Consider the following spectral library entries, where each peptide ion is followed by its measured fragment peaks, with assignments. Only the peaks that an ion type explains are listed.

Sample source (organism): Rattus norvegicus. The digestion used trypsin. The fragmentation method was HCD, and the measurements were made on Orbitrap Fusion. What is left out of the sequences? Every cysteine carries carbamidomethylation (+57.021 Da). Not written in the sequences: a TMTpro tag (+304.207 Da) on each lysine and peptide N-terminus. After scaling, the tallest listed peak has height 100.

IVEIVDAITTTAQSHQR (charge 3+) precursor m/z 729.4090
<pre>
Peak: 175.108, Intensity: 2 <int TT-CO>
Peak: 175.119, Intensity: 7 <y1>
Peak: 185.092, Intensity: 5 <int TT-H2O>
Peak: 197.128, Intensity: 3 <int IT-H2O>
Peak: 203.103, Intensity: 2 <int TT>
Peak: 215.103, Intensity: 11 <int VD>
Peak: 215.139, Intensity: 3 <int IT>
Peak: 229.118, Intensity: 2 <int VE>
Peak: 286.140, Intensity: 4 <int VDA>
Peak: 286.151, Intensity: 2 <y2-NH3>
Peak: 303.178, Intensity: 6 <y2>
Peak: 305.214, Intensity: 2 <intact tag>
Peak: 328.187, Intensity: 10 <int IVD>
Peak: 353.157, Intensity: 2 <int QSH>
Peak: 390.304, Intensity: 6 <a1>
Peak: 414.210, Intensity: 2 <y7^2>
Peak: 414.712, Intensity: 2 <y7^2 isotope>
Peak: 418.298, Intensity: 23 <b1>
Peak: 423.210, Intensity: 4 <y3-NH3>
Peak: 440.236, Intensity: 4 <y3>
Peak: 464.733, Intensity: 3 <y8^2>
Peak: 510.242, Intensity: 3 <y4-NH3>
Peak: 517.367, Intensity: 20 <b2>
Peak: 527.268, Intensity: 14 <y4>
Peak: 618.414, Intensity: 4 <a3>
Peak: 638.300, Intensity: 2 <y5-NH3>
Peak: 646.409, Intensity: 100 <b3>
Peak: 655.327, Intensity: 12 <y5>
Peak: 709.336, Intensity: 2 <y6-NH3>
Peak: 726.364, Intensity: 17 <y6>
Peak: 731.498, Intensity: 5 <a4>
Peak: 741.483, Intensity: 4 <b4-H2O>
Peak: 759.493, Intensity: 62 <b4>
Peak: 810.387, Intensity: 2 <y7-NH3>
Peak: 827.411, Intensity: 21 <y7>
Peak: 858.562, Intensity: 7 <b5>
Peak: 911.435, Intensity: 2 <y8-NH3>
Peak: 928.459, Intensity: 18 <y8>
Peak: 973.588, Intensity: 21 <b6>
Peak: 1011.494, Intensity: 2 <y9-H2O>
Peak: 1012.485, Intensity: 4 <y9-NH3>
Peak: 1029.507, Intensity: 41 <y9>
Peak: 1044.626, Intensity: 15 <b7>
Peak: 1142.590, Intensity: 8 <y10>
Peak: 1213.627, Intensity: 3 <y11>
Peak: 1328.655, Intensity: 5 <y12>
Peak: 1329.658, Intensity: 7 <y12 isotope>
</pre>
Estimated probability: 99%

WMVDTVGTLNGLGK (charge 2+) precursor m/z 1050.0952
<pre>
Peak: 305.215, Intensity: 77 <intact tag>
Peak: 451.320, Intensity: 100 <y1>
Peak: 463.299, Intensity: 30 <a1>
Peak: 491.294, Intensity: 65 <b1>
Peak: 508.342, Intensity: 64 <y2>
Peak: 621.426, Intensity: 14 <y3>
Peak: 622.334, Intensity: 59 <b2>
Peak: 678.447, Intensity: 27 <y4>
Peak: 693.408, Intensity: 9 <a3>
Peak: 721.402, Intensity: 31 <b3>
Peak: 792.490, Intensity: 23 <y5>
Peak: 836.429, Intensity: 54 <b4>
Peak: 905.574, Intensity: 15 <y6>
Peak: 937.476, Intensity: 22 <b5>
Peak: 1018.533, Intensity: 10 <b6-H2O>
Peak: 1036.546, Intensity: 17 <b6>
Peak: 1063.641, Intensity: 25 <y8>
Peak: 1093.564, Intensity: 8 <b7>
Peak: 1263.758, Intensity: 11 <y10>
</pre>
Estimated probability: 99%

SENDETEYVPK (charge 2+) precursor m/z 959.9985
<pre>
Peak: 136.076, Intensity: 5 <immonium Y>
Peak: 231.097, Intensity: 1 <int ET>
Peak: 305.214, Intensity: 10 <intact tag>
Peak: 359.119, Intensity: 1 <int END>
Peak: 392.247, Intensity: 9 <b1>
Peak: 451.320, Intensity: 11 <y1>
Peak: 493.293, Intensity: 2 <a2>
Peak: 521.289, Intensity: 6 <b2>
Peak: 530.363, Intensity: 2 <y2-H2O>
Peak: 548.372, Intensity: 100 <y2>
Peak: 607.337, Intensity: 1 <a3>
Peak: 635.332, Intensity: 5 <b3>
Peak: 647.440, Intensity: 8 <y3>
Peak: 750.359, Intensity: 17 <b4>
Peak: 810.504, Intensity: 3 <y4>
Peak: 851.406, Intensity: 2 <a5>
Peak: 879.401, Intensity: 11 <b5>
Peak: 939.545, Intensity: 1 <y5>
Peak: 951.488, Intensity: 2 <precursor-NH3^2>
Peak: 952.453, Intensity: 2 <a6>
Peak: 962.437, Intensity: 2 <b6-H2O>
Peak: 980.448, Intensity: 7 <b6>
Peak: 1040.593, Intensity: 1 <y6>
Peak: 1081.497, Intensity: 4 <a7>
Peak: 1091.480, Intensity: 4 <b7-H2O>
Peak: 1109.490, Intensity: 23 <b7>
Peak: 1244.559, Intensity: 8 <a8>
Peak: 1254.543, Intensity: 2 <b8-H2O>
Peak: 1272.554, Intensity: 22 <b8>
Peak: 1343.628, Intensity: 2 <a9>
Peak: 1353.609, Intensity: 1 <b9-H2O>
Peak: 1371.622, Intensity: 14 <b9>
</pre>
Estimated probability: 99%

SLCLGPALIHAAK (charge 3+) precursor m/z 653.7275
<pre>
Peak: 141.102, Intensity: 6 <int PA-CO>
Peak: 155.081, Intensity: 5 <int GP>
Peak: 169.097, Intensity: 8 <int PA>
Peak: 181.108, Intensity: 9 <int HA-CO>
Peak: 209.103, Intensity: 22 <int HA>
Peak: 226.119, Intensity: 8 <int GPA>
Peak: 251.150, Intensity: 7 <int IH>
Peak: 274.122, Intensity: 3 <int LC>
Peak: 280.140, Intensity: 4 <int HAA>
Peak: 282.181, Intensity: 7 <int PAL>
Peak: 305.214, Intensity: 10 <intact tag>
Peak: 322.188, Intensity: 4 <int IHA>
Peak: 339.202, Intensity: 5 <int LGPA>
Peak: 364.233, Intensity: 3 <int LIH>
Peak: 365.730, Intensity: 40 <y4^2>
Peak: 392.246, Intensity: 15 <b1>
Peak: 451.320, Intensity: 39 <y1>
Peak: 477.336, Intensity: 3 <a2>
Peak: 505.330, Intensity: 17 <b2>
Peak: 522.357, Intensity: 79 <y2>
Peak: 593.394, Intensity: 87 <y3>
Peak: 637.366, Intensity: 4 <a3>
Peak: 665.361, Intensity: 40 <b3>
Peak: 683.895, Intensity: 8 <b10^2>
Peak: 712.443, Intensity: 4 <y4-H2O>
Peak: 719.413, Intensity: 5 <b11^2>
Peak: 730.453, Intensity: 59 <y4>
Peak: 750.450, Intensity: 5 <a4>
Peak: 754.932, Intensity: 4 <b12^2>
Peak: 778.444, Intensity: 32 <b4>
Peak: 835.466, Intensity: 100 <b5>
Peak: 843.536, Intensity: 13 <y5>
Peak: 956.619, Intensity: 5 <y6>
Peak: 975.561, Intensity: 10 <a7>
Peak: 1003.556, Intensity: 47 <b7>
Peak: 1088.646, Intensity: 6 <a8>
Peak: 1116.639, Intensity: 28 <b8>
Peak: 1181.730, Intensity: 5 <y9>
Peak: 1229.724, Intensity: 15 <b9>
</pre>
Estimated probability: 99%